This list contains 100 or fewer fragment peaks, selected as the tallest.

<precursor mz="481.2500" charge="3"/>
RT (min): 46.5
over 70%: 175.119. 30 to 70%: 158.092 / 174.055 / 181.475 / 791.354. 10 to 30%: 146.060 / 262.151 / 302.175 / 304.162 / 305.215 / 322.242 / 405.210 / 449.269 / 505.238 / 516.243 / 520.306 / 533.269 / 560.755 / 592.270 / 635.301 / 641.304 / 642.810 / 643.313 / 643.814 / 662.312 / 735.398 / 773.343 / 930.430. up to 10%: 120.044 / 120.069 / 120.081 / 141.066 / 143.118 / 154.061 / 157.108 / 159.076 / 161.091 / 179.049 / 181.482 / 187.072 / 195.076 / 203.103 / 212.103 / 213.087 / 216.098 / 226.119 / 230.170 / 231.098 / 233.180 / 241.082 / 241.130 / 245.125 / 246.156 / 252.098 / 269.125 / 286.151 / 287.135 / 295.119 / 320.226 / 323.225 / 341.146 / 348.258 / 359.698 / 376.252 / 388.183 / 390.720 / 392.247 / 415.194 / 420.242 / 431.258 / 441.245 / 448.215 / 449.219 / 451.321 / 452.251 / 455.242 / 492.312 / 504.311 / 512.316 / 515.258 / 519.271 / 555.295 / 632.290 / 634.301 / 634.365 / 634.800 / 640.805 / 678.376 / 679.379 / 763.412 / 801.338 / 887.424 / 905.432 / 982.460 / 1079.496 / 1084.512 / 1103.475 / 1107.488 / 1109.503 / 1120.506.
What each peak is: {"175.119": "y1", "791.354": "y6", "158.092": "y1-NH3", "662.312": "y5", "533.269": "y4", "930.430": "y7-NH3", "305.215": "tag ion", "773.343": "y6-H2O", "405.210": "y3", "516.243": "y4-NH3", "304.162": "y2", "519.271": "b5²⁺", "287.135": "y2-NH3", "455.242": "b4²⁺", "388.183": "y3-NH3", "515.258": "y4-H2O", "634.365": "b2-NH3", "763.412": "b3-NH3", "157.108": "y1-H2O", "286.151": "y2-H2O", "390.720": "b3²⁺", "415.194": "REE internal"}
Leading candidate: (+304.21)-W(+3.99)REEQTER (0.90)
Formula: C54[13C]7H97N17[15N]2O21
Monoisotopic mass: 1440.7282 Da
Mass error: -0.0 ppm
Intensity explained: 34%
From protein: Clathrin light chain A (Clta, O08585)
Measured neutral mass: 1440.728 Da

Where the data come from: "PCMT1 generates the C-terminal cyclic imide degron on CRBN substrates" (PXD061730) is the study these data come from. Species listed for the study: Homo sapiens and Mus musculus. Sample conditions: run type: fraction series; material: hippocampus; tmt channels: wild type and Crbn knockout mice (4 each); fraction: 14. Enzyme: trypsin. The instrument in this experiment was Orbitrap Eclipse; ions were fragmented by HCD.